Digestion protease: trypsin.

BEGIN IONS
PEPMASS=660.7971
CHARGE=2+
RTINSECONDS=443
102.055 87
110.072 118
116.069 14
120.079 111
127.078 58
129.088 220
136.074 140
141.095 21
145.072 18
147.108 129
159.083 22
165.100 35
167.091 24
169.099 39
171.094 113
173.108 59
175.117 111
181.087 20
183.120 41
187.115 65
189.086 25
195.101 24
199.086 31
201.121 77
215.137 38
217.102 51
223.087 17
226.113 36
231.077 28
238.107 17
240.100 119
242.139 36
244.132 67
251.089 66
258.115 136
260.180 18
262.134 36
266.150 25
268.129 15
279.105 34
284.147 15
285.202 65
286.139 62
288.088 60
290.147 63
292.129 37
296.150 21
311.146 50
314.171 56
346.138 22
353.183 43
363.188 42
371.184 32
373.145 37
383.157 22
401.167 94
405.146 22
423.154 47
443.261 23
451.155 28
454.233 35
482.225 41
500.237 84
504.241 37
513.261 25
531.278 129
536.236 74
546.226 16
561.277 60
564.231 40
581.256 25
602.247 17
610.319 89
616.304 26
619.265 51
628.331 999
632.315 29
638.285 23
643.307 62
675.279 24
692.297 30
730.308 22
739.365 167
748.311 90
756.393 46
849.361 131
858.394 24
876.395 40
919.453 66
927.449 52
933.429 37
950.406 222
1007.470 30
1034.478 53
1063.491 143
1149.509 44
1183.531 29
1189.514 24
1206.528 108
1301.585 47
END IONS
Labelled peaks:
| m/z | ion |
|---|---|
| 102.055 | a1 |
| 175.117 | y1 |
| 240.100 | b2-H2O |
| 290.147 | y2 |
| 353.183 | b3-H2O |
| 454.233 | b4-H2O |
| 504.241 | y4 |
| 602.247 | y5-NH3 |
| 619.265 | y5 |
| 730.308 | y6-H2O |
| 748.311 | y6 |
| 849.361 | y7 |
| 950.406 | y8 |
| 1063.491 | y9 |
Possible sequences:
1. EQITTEDVDDR (prob. 0.99)
Modified residues: none; Chemical formula: C52H85N15O25; Precursor error: -3.4 ppm; Bonds covered: 8 of 10; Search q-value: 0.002; Precursor neutral mass: 1319.580 Da; Residues whose order the peaks leave open: E1-Q2, V8-D9